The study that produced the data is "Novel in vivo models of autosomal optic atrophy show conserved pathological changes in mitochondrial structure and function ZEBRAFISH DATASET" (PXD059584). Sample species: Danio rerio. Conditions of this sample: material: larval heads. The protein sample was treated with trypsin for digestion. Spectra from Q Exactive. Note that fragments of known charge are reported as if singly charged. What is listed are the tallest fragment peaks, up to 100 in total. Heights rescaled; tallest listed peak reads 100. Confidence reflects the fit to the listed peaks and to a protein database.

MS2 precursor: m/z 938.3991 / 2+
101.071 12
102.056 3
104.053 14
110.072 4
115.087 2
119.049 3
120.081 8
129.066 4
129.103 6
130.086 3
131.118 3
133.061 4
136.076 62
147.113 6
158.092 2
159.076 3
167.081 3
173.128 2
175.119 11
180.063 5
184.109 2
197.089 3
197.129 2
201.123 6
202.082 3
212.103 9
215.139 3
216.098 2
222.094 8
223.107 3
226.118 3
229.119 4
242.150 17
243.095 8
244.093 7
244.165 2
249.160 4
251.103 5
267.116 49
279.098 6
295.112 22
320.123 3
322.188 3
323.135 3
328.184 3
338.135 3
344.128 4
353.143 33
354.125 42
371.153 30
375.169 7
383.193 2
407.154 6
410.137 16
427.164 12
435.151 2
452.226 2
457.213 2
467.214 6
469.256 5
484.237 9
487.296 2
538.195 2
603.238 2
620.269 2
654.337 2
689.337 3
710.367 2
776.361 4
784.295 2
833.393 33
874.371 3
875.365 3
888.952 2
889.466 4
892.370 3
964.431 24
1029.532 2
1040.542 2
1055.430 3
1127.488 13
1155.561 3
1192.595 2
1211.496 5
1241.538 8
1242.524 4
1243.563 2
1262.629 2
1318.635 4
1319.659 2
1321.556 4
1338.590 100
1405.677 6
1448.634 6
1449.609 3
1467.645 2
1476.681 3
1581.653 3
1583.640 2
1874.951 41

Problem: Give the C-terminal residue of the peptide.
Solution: Residue: arginine (R).

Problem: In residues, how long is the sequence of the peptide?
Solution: Length: 15 residues.

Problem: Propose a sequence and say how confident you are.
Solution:
#1 MYDQPNYMGSGYFFR [99%]

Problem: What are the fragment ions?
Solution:
- imm Q, 101.071
- imm M, 104.053
- imm F, 120.081
- imm Y, 136.076
- y1-NH3, 158.092
- y1, 175.119
- internal-PN-CO, 184.109
- internal-GSG, 202.082
- internal-PN, 212.103
- internal-DQ-CO, 216.098
- internal-QP, 226.118
- internal-DQ, 244.093
- internal-YD-CO, 251.103
- a2, 267.116
- internal-YD, 279.098
- b2, 295.112
- y2, 322.188
- internal-YDQ, 407.154
- b3, 410.137
- y3-NH3, 452.226
- y3, 469.256
- b4, 538.195
- y5, 689.337
- y6, 776.361
- y7, 833.393
- y8, 964.431
- y9, 1127.488
- y10, 1241.538
- y11-NH3, 1321.556
- y11, 1338.590
- y12-H2O, 1448.634
- y12-NH3, 1449.609
- y13, 1581.653

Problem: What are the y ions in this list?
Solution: y1, y2, y3, y5, y6, y7, y8, y9, y10, y11 and y13.